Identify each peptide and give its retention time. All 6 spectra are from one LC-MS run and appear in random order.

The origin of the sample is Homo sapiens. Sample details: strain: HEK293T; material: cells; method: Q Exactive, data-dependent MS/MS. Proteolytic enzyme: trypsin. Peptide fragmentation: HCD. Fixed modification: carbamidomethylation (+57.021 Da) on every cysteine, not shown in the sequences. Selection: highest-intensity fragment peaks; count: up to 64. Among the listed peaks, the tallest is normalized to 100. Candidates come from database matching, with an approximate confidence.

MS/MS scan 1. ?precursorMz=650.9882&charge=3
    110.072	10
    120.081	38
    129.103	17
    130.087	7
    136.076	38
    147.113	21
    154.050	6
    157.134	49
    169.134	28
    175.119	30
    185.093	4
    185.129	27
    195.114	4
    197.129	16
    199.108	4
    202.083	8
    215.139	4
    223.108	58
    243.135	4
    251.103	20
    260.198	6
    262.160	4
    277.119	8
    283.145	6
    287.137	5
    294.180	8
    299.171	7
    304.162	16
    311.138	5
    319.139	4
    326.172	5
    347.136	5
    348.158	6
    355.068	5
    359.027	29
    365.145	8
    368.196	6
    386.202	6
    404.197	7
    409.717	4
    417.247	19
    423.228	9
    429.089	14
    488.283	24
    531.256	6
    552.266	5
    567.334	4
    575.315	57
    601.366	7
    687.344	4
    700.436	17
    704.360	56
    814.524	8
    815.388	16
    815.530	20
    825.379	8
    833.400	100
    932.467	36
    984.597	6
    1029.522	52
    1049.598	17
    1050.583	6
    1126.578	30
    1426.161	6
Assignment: ALNSYFEPPVEESALER
Reliability: 0.99
Annotated peaks: 120.081: immonium F, 136.076: immonium Y, 157.134: a2+, 169.134: PV-CO internal, 175.119: y1+, 185.129: b2+, 195.114: PP internal, 197.129: PV internal, 202.083: NS internal, 215.139: LE-CO internal, 223.108: SY-CO internal, 243.135: LE internal, 251.103: SY internal, 277.119: FE internal, 283.145: YF-CO internal, 287.137: y2-NH3+, 294.180: PPV internal, 299.171: b3+, 304.162: y2+, 311.138: YF internal, 326.172: PVE internal, 347.136: NSY-H2O internal, 365.145: NSY internal, 368.196: b4-H2O+, 386.202: b4+, 417.247: y3+, 423.228: EPPV internal, 488.283: y4+, 531.256: b5-H2O+, 552.266: PPVEE internal, 575.315: y5+, 704.360: y6+, 815.388: y7-H2O+, 825.379: b7+, 833.400: y7+, 932.467: y8+, 1029.522: y9+, 1126.578: y10+
RT: 183.2 min

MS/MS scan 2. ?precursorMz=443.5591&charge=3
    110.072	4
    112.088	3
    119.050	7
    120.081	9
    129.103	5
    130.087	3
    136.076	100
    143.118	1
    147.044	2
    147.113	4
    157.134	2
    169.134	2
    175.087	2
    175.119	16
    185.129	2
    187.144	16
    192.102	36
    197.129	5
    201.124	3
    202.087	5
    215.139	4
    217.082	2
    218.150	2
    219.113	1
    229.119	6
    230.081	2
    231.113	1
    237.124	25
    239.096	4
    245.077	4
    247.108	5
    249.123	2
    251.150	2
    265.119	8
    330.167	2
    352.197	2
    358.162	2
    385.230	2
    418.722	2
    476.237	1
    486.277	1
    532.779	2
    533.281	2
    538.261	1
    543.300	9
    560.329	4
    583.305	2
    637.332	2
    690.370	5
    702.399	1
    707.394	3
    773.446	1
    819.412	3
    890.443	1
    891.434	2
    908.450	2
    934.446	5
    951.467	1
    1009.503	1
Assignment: YTLDEFGTARR
Reliability: 0.99
Annotated peaks: 112.088: immonium R-NH3, 120.081: immonium F, 136.076: immonium Y, 175.119: y1+, 187.144: TL-CO internal, 197.129: TL-H2O internal, 201.124: LD-CO internal, 215.139: TL internal, 217.082: DE-CO internal, 229.119: LD internal, 237.124: a2+, 245.077: DE internal, 247.108: b2-H2O+, 265.119: b2+, 330.167: TLD internal, 358.162: LDE internal, 385.230: y3-NH3+, 418.722: y7++, 476.237: y8++, 486.277: y4-NH3+, 532.779: y9++, 533.281: y9++ 13C, 543.300: y5-NH3+, 560.329: y5+, 583.305: y10++, 690.370: y6-NH3+, 707.394: y6+, 819.412: y7-NH3+, 934.446: y8-NH3+, 951.467: y8+
RT: 104.3 min

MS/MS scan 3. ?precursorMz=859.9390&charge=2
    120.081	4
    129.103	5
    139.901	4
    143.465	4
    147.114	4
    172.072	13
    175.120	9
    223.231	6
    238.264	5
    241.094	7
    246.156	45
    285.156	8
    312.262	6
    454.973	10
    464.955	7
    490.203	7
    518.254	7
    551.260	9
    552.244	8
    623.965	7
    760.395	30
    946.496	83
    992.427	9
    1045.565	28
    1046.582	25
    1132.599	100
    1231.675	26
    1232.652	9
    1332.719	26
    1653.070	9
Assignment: NGSQTVSVSVSQALDAR
Reliability: 0.99
Annotated peaks: 172.072: b2+, 175.120: y1+, 241.094: b3-H2O+, 246.156: y2+, 760.395: y7+, 946.496: y9+, 1045.565: y10+, 1132.599: y11+, 1231.675: y12+, 1332.719: y13+
RT: 134.5 min

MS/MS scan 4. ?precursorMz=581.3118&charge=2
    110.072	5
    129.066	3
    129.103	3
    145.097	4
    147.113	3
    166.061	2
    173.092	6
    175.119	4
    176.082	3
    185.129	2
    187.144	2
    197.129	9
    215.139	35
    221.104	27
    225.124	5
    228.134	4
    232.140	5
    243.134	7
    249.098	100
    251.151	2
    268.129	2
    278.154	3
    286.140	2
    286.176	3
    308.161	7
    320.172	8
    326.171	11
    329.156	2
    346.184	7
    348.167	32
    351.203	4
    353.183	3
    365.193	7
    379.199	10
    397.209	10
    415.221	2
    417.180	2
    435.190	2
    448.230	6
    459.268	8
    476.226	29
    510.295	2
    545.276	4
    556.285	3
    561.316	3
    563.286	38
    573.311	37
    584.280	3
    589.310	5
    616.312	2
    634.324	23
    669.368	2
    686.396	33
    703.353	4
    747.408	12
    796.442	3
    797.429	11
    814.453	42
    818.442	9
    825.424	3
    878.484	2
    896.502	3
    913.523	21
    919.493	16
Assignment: [-17.0265]-QHVQINLNGR
Reliability: 0.99
Annotated peaks: 110.072: immonium H, 175.119: y1+, 221.104: a2+, 228.134: VQ internal, 232.140: y2+, 249.098: b2+, 320.172: a3+, 329.156: y3-NH3+, 346.184: y3+, 348.167: b3+, 365.193: HVQ internal, 448.230: a4+, 459.268: y4+, 476.226: b4+, 556.285: y5-NH3+, 561.316: a5+, 573.311: y5+, 589.310: b5+, 669.368: y6-NH3+, 686.396: y6+, 703.353: b6+, 797.429: y7-NH3+, 814.453: y7+, 896.502: y8-NH3+, 913.523: y8+
RT: 94.9 min

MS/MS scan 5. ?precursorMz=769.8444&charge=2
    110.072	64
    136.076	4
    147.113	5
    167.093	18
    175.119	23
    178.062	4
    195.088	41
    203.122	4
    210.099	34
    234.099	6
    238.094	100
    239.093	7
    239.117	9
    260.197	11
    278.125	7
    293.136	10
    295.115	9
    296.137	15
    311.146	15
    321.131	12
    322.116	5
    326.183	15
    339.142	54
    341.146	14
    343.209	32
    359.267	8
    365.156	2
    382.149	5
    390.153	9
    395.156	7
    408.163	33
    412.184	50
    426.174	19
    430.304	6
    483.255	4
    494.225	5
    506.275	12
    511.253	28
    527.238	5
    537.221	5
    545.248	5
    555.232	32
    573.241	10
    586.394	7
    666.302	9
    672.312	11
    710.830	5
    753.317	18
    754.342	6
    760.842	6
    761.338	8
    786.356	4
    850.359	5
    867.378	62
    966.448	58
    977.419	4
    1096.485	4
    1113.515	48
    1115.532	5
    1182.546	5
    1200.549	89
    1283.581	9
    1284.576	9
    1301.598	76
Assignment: [+43.0058]-GHTSFVNSCYPAR
Reliability: 0.99
Annotated peaks: 110.072: immonium H, 136.076: immonium Y, 175.119: y1+, 210.099: a2+, 238.094: b2+, 311.146: a3+, 321.131: b3-H2O+, 326.183: y3-NH3+, 339.142: b3+, 343.209: y3+, 408.163: b4-H2O+, 426.174: b4+, 506.275: y4+, 545.248: a5+, 555.232: b5-H2O+, 573.241: b5+, 666.302: y5+, 672.312: b6+, 710.830: y12-H2O++, 760.842: parent-H2O++, 761.338: parent-NH3++, 786.356: b7+, 850.359: y7-NH3+, 867.378: y7+, 966.448: y8+, 1096.485: y9-NH3+, 1113.515: y9+, 1182.546: y10-H2O+, 1200.549: y10+, 1283.581: y11-H2O+, 1284.576: y11-NH3+, 1301.598: y11+
RT: 85.3 min

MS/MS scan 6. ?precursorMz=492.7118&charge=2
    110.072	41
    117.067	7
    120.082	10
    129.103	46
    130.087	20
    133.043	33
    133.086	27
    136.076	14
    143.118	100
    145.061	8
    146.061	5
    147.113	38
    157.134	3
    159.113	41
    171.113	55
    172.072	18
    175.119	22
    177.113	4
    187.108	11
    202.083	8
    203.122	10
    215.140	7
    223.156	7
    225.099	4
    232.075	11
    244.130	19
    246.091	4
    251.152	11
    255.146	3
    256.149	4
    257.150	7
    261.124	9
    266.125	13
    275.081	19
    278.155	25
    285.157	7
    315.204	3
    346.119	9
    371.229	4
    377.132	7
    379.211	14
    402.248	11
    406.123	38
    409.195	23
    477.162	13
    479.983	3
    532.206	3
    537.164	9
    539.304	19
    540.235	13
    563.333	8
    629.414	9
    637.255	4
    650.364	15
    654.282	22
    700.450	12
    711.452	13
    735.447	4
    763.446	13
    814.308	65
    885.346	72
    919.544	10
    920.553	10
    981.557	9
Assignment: VACNMMMK
Reliability: 0.99
Annotated peaks: 129.103: y1-H2O+, 130.087: y1-NH3+, 133.043: immonium C(cam), 143.118: a2+, 147.113: y1+, 171.113: b2+, 232.075: AC internal, 246.091: NM internal, 261.124: y2-NH3+, 275.081: CN internal, 278.155: y2+, 346.119: ACN internal, 377.132: NMM internal, 406.123: CNM internal, 409.195: y3+, 477.162: ACNM internal, 537.164: CNMM internal, 540.235: y4+, 637.255: y5-NH3+, 654.282: y5+, 814.308: y6+, 885.346: y7+
RT: 61.7 min